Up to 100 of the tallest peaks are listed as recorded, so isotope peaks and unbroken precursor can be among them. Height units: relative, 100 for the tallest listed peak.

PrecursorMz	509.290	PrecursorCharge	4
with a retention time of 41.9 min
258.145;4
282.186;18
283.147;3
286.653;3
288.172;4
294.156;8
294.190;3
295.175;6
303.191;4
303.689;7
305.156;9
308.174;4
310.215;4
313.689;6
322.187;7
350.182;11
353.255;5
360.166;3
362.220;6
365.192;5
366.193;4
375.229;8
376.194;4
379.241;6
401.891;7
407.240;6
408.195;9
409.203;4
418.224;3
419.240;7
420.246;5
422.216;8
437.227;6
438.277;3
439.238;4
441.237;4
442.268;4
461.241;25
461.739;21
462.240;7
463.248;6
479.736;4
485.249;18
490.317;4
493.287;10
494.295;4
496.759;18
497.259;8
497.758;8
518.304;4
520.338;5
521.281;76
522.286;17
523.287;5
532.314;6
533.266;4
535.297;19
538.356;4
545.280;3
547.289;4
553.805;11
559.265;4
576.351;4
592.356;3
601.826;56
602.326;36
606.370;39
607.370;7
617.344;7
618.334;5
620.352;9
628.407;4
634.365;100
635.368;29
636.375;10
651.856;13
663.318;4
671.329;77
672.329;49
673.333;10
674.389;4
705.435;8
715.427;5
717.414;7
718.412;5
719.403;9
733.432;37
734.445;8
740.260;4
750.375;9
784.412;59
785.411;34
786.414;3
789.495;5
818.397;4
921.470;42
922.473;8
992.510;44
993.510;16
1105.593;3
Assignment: VGHINLVVPIAHIWYFR [0.99]
Mods: none
Formula: C100H148N26O20
Calculated monoisotopic mass: 2033.1363 Da
Bonds covered: 13 of 16
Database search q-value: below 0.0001
Residues whose order the peaks leave open: V1-H3, F16-R17
Identified fragments:
y2: 322.187
y3: 485.249
y4: 671.329
y5: 784.412
y6: 921.470
y6^2+: 461.241
y7: 992.510
y7^2+: 496.759
y8: 1105.593
y9^2+: 601.826
b3: 294.156
b4: 407.240
b5: 521.281
b6: 634.365
b7: 733.432
y2-17: 305.156
b6-17: 617.344
b7-18: 715.427
a5: 493.287
a6: 606.370
a7: 705.435
GHI internal: 308.174
HIN internal: 365.192
PIAH internal: 419.240
GHIN internal: 422.216
HIW internal: 437.227
y6^2+ M+1: 461.739
y6^2+ M+2: 462.240
a5 M+1: 494.295
y7^2+ M+1: 497.259
y7^2+ M+2: 497.758
b5 M+1: 522.286
b5 M+2: 523.287
y9^2+ M+1: 602.326
a6 M+1: 607.370
b6 M+1: 635.368
b6 M+2: 636.375
y4 M+1: 672.329
y4 M+2: 673.333
y5 M+1: 785.411
y5 M+2: 786.414
y6 M+1: 922.473
y7 M+1: 993.510

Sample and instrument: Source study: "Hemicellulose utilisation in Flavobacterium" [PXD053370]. The biological material was derived from Flavobacterium sp. F52. Cultures harvested at mid-late growth, lysed by boiling in LDS buffer, single SDS-PAGE gel band excised, reduced/alkylated, trypsin digested; nanoLC-ESI-MS/MS on Orbitrap Fusion, 60 min gradient, 25 cm column; MaxQuant LFQ. Sample details: strain: DSM2064 (UW101); material: whole cells; medium: minimal A medium with xyloglucan. Proteins were digested with trypsin. These spectra were measured on Orbitrap Fusion.